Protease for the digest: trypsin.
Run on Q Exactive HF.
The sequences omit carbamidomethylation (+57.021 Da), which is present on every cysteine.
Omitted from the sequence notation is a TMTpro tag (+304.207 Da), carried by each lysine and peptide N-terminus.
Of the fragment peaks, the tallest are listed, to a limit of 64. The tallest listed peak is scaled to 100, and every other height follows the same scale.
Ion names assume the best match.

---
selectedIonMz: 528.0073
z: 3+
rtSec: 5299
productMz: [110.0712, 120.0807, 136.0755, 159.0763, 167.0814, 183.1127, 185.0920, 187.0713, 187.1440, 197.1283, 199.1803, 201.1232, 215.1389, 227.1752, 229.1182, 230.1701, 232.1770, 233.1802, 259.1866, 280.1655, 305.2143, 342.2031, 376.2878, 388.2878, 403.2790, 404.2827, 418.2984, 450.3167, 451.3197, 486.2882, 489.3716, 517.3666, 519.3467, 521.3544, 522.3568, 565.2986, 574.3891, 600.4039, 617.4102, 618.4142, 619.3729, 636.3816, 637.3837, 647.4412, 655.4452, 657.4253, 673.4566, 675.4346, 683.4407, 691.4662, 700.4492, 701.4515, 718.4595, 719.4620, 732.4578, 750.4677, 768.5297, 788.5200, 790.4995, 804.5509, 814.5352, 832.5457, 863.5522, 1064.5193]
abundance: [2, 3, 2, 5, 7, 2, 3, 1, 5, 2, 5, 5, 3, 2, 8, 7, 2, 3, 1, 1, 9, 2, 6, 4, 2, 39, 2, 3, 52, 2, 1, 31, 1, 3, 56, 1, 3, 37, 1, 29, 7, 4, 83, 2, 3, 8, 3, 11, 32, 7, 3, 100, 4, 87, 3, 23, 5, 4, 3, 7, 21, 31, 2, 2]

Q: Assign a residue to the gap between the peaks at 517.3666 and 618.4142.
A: The gap amounts to 101.0476; the matching residue is threonine (T) at residue mass 101.0477.

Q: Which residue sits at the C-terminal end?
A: Lysine, symbol K.

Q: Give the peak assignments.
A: internal-DA-CO = 159.0763, internal-DA = 187.0713, internal-LT-CO = 187.1440, internal-LT-H2O = 197.1283, internal-LL-CO = 199.1803, internal-LD-CO = 201.1232, internal-LT = 215.1389, internal-LL = 227.1752, internal-LD = 229.1182, cleaved tag = 305.2143, internal-LLD = 342.2031, a1 = 376.2878, b1 = 404.2827, y1 = 451.3197, a2 = 489.3716, b2 = 517.3666, y2 = 522.3568, b3-H2O = 600.4039, b3 = 618.4142, y3-H2O = 619.3729, y3 = 637.3837, a4 = 691.4662, b4-H2O = 701.4515, b4 = 719.4620, y4-H2O = 732.4578, y4 = 750.4677, a5 = 804.5509, b5-H2O = 814.5352, b5 = 832.5457, y5 = 863.5522

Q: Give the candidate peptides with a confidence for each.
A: VLTTLLDAK (0.99)

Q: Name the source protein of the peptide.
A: Protein phosphatase 1F (Ppm1f, Q9WVR7), residues 111 to 119.